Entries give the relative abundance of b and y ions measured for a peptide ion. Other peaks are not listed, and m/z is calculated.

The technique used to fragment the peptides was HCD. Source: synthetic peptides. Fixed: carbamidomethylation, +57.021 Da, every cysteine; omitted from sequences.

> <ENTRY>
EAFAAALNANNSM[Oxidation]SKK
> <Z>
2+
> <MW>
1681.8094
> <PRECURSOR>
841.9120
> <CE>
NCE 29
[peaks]
147.1128, 9 [y1+]; 201.0870, 35 [b2+]; 275.2078, 3 [y2+]; 348.1554, 44 [b3+]; 362.2398, 11 [y3+]
419.1925, 32 [b4+]; 490.2296, 37 [b5+]; 505.2402, 4 [y9++]; 509.2752, 4 [y4+]; 561.2667, 50 [b6+]
561.7822, 8 [y10++]; 596.3073, 10 [y5+]; 597.3008, 18 [y11++]; 632.8193, 28 [y12++]; 668.3379, 32 [y13++]
674.3508, 15 [b7+]; 710.3502, 13 [y6+]; 741.8721, 37 [y14++]; 777.3907, 10 [y15++]; 788.3937, 6 [b8+]
824.3931, 34 [y7+]; 859.4308, 6 [b9+]; 895.4302, 38 [y8+]; 1009.4731, 100 [y9+]; 1087.5167, 2 [b11+]
1122.5571, 76 [y10+]; 1193.5942, 79 [y11+]; 1264.6315, 55 [y12+]; 1335.6686, 19 [y13+]; 1482.7369, 3 [y14+]

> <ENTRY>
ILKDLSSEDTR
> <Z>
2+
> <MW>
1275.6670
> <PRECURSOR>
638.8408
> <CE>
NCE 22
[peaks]
175.1190, 16 [y1+]; 227.1754, 9 [b2+]; 276.1666, 49 [y2+]; 391.1936, 8 [y3+]; 470.2973, 11 [b4+]
525.7567, 100 [y9++]; 582.2988, 27 [y10++]; 583.3813, 9 [b5+]; 694.3002, 20 [y6+]; 807.3843, 13 [y7+]
922.4113, 49 [y8+]; 1001.5150, 42 [b9+]; 1050.5062, 38 [y9+]

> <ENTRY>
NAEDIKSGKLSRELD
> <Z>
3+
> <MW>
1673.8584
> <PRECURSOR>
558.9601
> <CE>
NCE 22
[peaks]
134.0448, 11 [y1+]; 186.0873, 31 [b2+]; 315.1299, 9 [b3+]; 366.6980, 2 [y6++]; 430.1569, 5 [b4+]
459.2562, 2 [y8++]; 472.2458, 4 [b9++]; 502.7722, 8 [y9++]; 528.7878, 7 [b10++]; 543.2409, 2 [b5+]
566.8196, 9 [y10++]; 619.3046, 7 [y5+]; 623.3617, 12 [y11++]; 680.8752, 32 [y12++]; 732.3887, 8 [y6+]
745.3965, 100 [y13++]; 780.9150, 15 [y14++]

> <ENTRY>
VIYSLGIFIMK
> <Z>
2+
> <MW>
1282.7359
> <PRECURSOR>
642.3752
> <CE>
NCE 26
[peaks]
147.1128, 3 [y1+]; 213.1598, 47 [b2+]; 278.1533, 5 [y2+]; 376.2231, 7 [b3+]; 391.2374, 3 [y3+]
411.2513, 1 [y7++]; 454.7673, 1 [y8++]; 463.2551, 6 [b4+]; 536.2990, 12 [y9++]; 538.3058, 8 [y4+]
576.3392, 2 [b5+]; 592.8410, 1 [y10++]; 633.3607, 3 [b6+]; 651.3898, 4 [y5+]; 708.4113, 38 [y6+]
821.4954, 16 [y7+]; 893.5131, 1 [b8+]; 908.5274, 32 [y8+]; 1006.5972, 1 [b9+]; 1071.5907, 100 [y9+]
1184.6748, 3 [y10+]

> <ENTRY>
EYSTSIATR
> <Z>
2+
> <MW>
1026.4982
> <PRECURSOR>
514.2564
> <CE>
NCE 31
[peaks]
175.1190, 10 [y1+]; 276.1666, 13 [y2+]; 293.1132, 7 [b2+]; 324.6874, 1 [y6++]; 347.2037, 56 [y3+]
380.1452, 1 [b3+]; 460.2878, 37 [y4+]; 547.3198, 79 [y5+]; 648.3675, 40 [y6+]; 735.3995, 100 [y7+]
898.4629, 5 [y8+]

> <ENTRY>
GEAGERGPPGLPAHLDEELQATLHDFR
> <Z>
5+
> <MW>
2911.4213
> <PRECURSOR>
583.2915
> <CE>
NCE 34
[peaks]
175.1190, 11 [y1+]; 187.0713, 100 [b2+]; 219.1108, 2 [y3++]; 258.1085, 9 [b3+]; 287.6403, 29 [y4++]
322.1874, 99 [y2+]; 344.1823, 12 [y5++]; 377.6776, 3 [b8++]; 394.7061, 13 [y6++]; 430.2247, 12 [y7++]
437.2143, 23 [y3+]; 454.7147, 2 [b10++]; 494.2540, 6 [y8++]; 550.7960, 6 [y9++]; 574.2732, 52 [y4+]
575.2848, 38 [y14+++]; 598.9638, 4 [y15+++]; 600.2736, 4 [b6+]; 615.3173, 5 [y10++]; 631.3148, 35 [y16+++]
657.2951, 12 [b7+]; 679.8386, 5 [y11++]; 687.3573, 28 [y5+]; 720.3675, 8 [y19+++]; 720.3731, 8 [b15++]
737.3521, 15 [y12++]; 788.4050, 35 [y6+]; 793.8941, 13 [y13++]; 859.4421, 37 [y7+]; 862.4235, 13 [y14++]
897.9421, 4 [y15++]; 908.4221, 5 [b10+]; 946.4685, 14 [y16++]; 987.5007, 15 [y8+]; 1021.5061, 2 [b11+]
1100.5847, 4 [y9+]; 1473.6969, 2 [y12+]

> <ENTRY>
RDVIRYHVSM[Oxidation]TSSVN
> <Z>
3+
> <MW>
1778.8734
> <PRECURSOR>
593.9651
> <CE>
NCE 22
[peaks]
133.0608, 49 [y1+]; 232.1292, 9 [y2+]; 319.1612, 2 [y3+]; 406.1932, 1 [y4+]; 470.7592, 1 [b7++]
507.2409, 1 [y5+]; 520.2934, 3 [b8++]; 637.3271, 3 [b10++]; 687.8510, 4 [b11++]; 731.3670, 14 [b12++]
774.8830, 34 [b13++]; 824.4172, 100 [b14++]

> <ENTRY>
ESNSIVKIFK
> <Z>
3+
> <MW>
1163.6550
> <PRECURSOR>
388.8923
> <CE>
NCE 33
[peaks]
147.1128, 100 [y1+]; 204.1363, 7 [y3++]; 268.1837, 6 [y4++]; 294.1812, 93 [y2+]; 317.7180, 23 [y5++]
407.2653, 56 [y3+]; 417.7760, 15 [y7++]; 518.3135, 6 [y9++]; 535.3602, 59 [y4+]; 634.4286, 92 [y5+]
747.5127, 16 [y6+]; 834.5447, 11 [y7+]

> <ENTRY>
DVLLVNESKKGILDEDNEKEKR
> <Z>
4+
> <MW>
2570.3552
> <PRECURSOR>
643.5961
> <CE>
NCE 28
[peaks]
175.1190, 21 [y1+]; 215.1026, 46 [b2+]; 303.2139, 8 [y2+]; 328.1867, 27 [b3+]; 402.2221, 6 [y6++]
441.2708, 7 [b4+]; 524.2569, 8 [y8++]; 581.7704, 4 [y9++]; 590.3157, 33 [b16+++]; 596.9865, 4 [y15+++]
628.3301, 6 [b17+++]; 638.3124, 19 [y10++]; 678.0150, 33 [y17+++]; 711.0378, 82 [y18+++]; 723.3652, 9 [y12++]
748.7325, 92 [y19+++]; 786.4272, 100 [y20+++]; 894.9761, 7 [y15++]; 959.4974, 5 [y16++]; 1016.5189, 9 [y17++]
1066.0531, 6 [y18++]

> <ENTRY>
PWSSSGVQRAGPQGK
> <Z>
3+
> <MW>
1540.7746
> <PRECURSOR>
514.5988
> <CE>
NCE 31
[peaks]
147.1128, 5 [y1+]; 204.1343, 9 [y2+]; 284.1393, 19 [b2+]; 332.1928, 1 [y3+]; 371.1714, 3 [b3+]
421.2356, 1 [y8++]; 429.2456, 3 [y4+]; 486.2671, 3 [y5+]; 499.2805, 4 [y10++]; 542.7965, 8 [y11++]
586.3126, 15 [y12++]; 602.2569, 1 [b6+]; 629.8286, 100 [y13++]; 669.8311, 1 [b13++]; 698.3419, 2 [b14++]
701.3253, 1 [b7+]; 722.8682, 51 [y14++]; 841.4639, 5 [y8+]; 940.5323, 2 [y9+]; 997.5538, 2 [y10+]
1056.5221, 2 [b10+]; 1084.5858, 3 [y11+]; 1113.5436, 1 [b11+]; 1171.6178, 2 [y12+]; 1258.6498, 1 [y13+]